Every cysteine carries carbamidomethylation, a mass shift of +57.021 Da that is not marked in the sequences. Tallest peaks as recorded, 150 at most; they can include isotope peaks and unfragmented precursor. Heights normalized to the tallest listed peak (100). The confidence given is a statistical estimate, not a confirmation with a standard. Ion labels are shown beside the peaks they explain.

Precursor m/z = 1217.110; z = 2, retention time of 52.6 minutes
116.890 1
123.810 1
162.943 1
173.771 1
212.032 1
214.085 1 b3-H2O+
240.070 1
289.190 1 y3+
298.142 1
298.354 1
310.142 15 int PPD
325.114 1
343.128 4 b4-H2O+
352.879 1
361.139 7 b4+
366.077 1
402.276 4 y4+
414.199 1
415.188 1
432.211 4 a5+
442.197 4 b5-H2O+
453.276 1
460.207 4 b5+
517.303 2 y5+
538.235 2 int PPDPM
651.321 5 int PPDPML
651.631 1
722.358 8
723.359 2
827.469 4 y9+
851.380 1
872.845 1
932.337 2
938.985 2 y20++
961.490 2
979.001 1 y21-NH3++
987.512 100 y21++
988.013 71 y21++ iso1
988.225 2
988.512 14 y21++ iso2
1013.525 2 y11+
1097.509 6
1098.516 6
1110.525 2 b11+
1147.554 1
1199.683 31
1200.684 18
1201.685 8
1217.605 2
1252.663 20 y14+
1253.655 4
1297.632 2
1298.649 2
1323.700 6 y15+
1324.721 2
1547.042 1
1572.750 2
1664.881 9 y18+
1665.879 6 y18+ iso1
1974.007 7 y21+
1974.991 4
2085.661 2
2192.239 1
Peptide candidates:
  SGSEVPPDPMLAPAAGEGPGVDLAAK	fairly confident, 90%
Modified residues: none
Matched intensity: 71%
Cleavages seen: 11 of 25
Protein: Nicotinate phosphoribosyltransferase (NAPRT, Q6XQN6)
Protein positions: 220-245
Species: Homo sapiens
Order not shown by the fragments: S1-E4, P7-D8, P9-L11, P13-A15, G16-E17, G18-V21, A24-K26

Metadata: Origin (species): Homo sapiens. For these spectra the fragmentation method was HCD.